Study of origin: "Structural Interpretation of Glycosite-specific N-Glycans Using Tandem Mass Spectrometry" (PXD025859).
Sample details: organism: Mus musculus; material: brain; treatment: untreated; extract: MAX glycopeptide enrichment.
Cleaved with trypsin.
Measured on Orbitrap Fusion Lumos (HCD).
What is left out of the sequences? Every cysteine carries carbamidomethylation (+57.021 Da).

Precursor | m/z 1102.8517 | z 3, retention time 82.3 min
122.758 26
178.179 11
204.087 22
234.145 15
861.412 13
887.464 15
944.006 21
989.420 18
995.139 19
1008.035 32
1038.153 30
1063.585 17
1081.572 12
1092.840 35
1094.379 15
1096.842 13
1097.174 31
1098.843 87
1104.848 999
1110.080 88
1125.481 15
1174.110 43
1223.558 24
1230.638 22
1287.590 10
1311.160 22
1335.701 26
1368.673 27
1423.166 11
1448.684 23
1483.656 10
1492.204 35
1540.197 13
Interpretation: GGAFEGTLQGPFGHGYGEGAGEGIDDAEWVVAR, probability 60%
Observed mass: 3305.533 Da
Fragment assignments: 861.412 b9; 1096.842 prec-H2O(3+); 1097.174 prec-NH3(3+); 1223.558 y24(2+); 1287.590 y25(2+); 1423.166 y28(2+)